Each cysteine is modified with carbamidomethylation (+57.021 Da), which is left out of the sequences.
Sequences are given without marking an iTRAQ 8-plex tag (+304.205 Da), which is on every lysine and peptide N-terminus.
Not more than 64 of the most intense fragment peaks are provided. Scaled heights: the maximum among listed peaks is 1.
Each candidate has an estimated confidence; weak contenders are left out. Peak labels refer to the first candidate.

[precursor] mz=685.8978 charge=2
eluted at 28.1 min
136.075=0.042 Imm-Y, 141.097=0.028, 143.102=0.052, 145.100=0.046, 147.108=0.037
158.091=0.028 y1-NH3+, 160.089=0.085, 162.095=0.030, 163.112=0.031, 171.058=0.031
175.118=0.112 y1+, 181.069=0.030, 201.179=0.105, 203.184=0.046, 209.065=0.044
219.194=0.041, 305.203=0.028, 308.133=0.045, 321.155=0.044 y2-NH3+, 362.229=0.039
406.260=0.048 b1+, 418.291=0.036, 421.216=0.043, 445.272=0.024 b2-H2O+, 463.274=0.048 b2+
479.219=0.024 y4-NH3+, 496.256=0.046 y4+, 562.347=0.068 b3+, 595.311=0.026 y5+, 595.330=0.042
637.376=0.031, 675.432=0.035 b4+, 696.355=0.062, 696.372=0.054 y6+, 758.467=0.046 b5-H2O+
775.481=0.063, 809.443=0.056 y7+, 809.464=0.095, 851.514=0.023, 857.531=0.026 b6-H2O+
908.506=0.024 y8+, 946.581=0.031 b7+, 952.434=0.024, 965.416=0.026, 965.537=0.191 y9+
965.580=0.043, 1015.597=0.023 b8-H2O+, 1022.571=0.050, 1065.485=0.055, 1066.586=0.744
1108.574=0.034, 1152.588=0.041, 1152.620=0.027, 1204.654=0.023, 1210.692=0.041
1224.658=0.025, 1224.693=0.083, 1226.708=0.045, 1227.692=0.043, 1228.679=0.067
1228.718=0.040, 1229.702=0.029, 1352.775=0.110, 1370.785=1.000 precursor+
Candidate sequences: {"TGVLTVASYR": "99%"}
Monoisotopic mass: 1369.7872 Da | Precursor error: -4.5 ppm | Explained intensity: 43% | Backbone bonds with an ion: 8 of 9 | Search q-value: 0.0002 | Protein match: Prolyl 4-hydroxylase subunit alpha-2 (P4ha2, Q60716) | Residues: 373-382 | Neutral mass: 1369.781 Da

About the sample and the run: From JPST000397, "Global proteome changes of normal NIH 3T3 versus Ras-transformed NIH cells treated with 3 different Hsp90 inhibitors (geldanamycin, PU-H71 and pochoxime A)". Organism(s): Mus musculus. Experimental condition: material: cultured fibroblast cells; time: 24 h treatment; medium: DMEM with 10% fetal bovine serum; mixed in run: normal NIH-3T3 and Ras-transformed NIH-3T3 cells treated with vehicle (DMSO), geldanamycin, PU-H71 or pochoxime A. enzyme=trypsin. Data were collected on TripleTOF 5600.